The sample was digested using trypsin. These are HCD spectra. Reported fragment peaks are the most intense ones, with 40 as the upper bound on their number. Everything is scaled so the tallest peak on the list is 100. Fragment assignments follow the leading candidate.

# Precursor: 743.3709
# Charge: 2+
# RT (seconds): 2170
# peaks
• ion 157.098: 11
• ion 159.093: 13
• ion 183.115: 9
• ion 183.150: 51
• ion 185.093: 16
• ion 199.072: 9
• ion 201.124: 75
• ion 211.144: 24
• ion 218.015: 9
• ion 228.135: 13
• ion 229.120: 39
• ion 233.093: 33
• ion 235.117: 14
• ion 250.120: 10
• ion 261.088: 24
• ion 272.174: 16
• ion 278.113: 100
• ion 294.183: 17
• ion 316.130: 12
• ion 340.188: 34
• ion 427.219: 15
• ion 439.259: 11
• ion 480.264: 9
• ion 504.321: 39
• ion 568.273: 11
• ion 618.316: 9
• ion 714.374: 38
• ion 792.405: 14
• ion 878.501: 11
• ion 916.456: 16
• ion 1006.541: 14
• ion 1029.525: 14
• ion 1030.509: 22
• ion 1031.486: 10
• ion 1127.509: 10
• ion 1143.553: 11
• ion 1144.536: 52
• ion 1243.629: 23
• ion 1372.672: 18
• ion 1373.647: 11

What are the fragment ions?
480.264 (y(3) +FWK); 714.374 (y(5) +PH); 916.456 (y(7) +AM); 1030.509 (y(8) +N); 1144.536 (y(9) +N); 229.120 (b(2) +DL); 1127.509 (y(9)-NH3); 568.273 (b(10)-H2O^2); 201.124 (a(2)); 159.093 (imm. W)

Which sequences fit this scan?
DLLNNAMPHFWK
Est. probability: 0.98
Alternative assignments: none found

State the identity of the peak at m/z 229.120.
What appears at m/z 229.120 is b(2), namely the first 2 residues (DL), charge 1+.